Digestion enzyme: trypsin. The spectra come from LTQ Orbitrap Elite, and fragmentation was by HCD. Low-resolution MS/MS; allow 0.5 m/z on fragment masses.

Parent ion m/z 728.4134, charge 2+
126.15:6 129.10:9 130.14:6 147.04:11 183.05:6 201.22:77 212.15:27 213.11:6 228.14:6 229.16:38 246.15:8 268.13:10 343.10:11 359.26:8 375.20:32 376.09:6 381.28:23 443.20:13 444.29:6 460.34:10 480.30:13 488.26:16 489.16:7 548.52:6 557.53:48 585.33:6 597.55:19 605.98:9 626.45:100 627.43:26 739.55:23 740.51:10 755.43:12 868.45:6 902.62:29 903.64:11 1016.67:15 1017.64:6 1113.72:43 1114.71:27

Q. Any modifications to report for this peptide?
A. No modifications to list.

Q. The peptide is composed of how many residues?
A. It contains 13 residues.

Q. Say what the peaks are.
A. 147.04 [y1 +K], 246.15 [y2 +V], 359.26 [y3 +L], 626.45 [y6 +PAV], 739.55 [y7 +I], 902.62 [y8 +Y], 1016.67 [y9 +N], 1113.72 [y10 +P], 557.53 [y10^2+], 229.16 [b2 +DL], 343.10 [b3 +N], 129.10 [y1-H2O], 228.14 [y2-H2O], 212.15 [b2-NH3], 201.22 [a2], 627.43 [y6 isotope], 740.51 [y7 isotope], 903.64 [y8 isotope], 1017.64 [y9 isotope], 1114.71 [y10 isotope]

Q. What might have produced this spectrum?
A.
* DLNPNYIPAVLVK (confident)